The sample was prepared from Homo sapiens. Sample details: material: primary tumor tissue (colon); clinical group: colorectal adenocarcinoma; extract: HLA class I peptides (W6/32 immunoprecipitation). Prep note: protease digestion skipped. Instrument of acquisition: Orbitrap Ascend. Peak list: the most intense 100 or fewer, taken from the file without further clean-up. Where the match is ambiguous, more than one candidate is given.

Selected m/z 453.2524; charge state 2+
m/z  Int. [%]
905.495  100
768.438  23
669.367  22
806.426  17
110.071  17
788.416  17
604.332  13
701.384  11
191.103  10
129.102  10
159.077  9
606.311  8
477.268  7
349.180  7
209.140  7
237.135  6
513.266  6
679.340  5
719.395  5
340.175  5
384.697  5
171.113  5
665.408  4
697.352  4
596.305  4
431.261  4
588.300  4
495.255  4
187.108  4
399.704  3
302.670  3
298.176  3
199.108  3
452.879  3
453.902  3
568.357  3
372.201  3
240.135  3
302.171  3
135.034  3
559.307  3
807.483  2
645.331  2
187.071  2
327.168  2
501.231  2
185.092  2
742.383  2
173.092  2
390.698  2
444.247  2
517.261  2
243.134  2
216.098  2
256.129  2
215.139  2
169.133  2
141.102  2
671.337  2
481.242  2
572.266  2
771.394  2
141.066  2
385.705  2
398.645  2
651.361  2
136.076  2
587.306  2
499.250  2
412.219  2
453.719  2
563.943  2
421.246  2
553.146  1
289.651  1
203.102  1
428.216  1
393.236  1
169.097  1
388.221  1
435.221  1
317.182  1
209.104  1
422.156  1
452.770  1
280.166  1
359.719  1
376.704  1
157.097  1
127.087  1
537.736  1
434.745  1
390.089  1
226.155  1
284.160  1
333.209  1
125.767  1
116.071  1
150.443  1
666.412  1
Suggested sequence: HVRGPGPSV (confidence 99%)
Modified residues: none; Formula: C39H64N14O11; Calculated mass: 904.4879 Da; Precursor error: +2.6 ppm; Intensity explained: 51%; Cleavages seen: 6 of 8; From protein: Caspase recruitment domain-containing protein 11 (CARD11, Q9BXL7); Residues: 658-666; Taxon: Homo sapiens; Observed mass: 904.490 Da
Interpreted peaks: 110.071: imm(H), 187.108: y2-H2O, 209.140: a2, 237.135: b2, 284.160: y3-H2O, 302.171: y3, 302.670: b6^2+, 393.236: b3, 444.247: parent-H2O^2+, 495.255: y6-H2O, 513.266: y6, 587.306: b6-NH3, 604.332: b6, 651.361: y7-H2O, 669.367: y7, 701.384: b7, 768.438: y8, 771.394: b8-NH3, 788.416: b8, 905.495: parent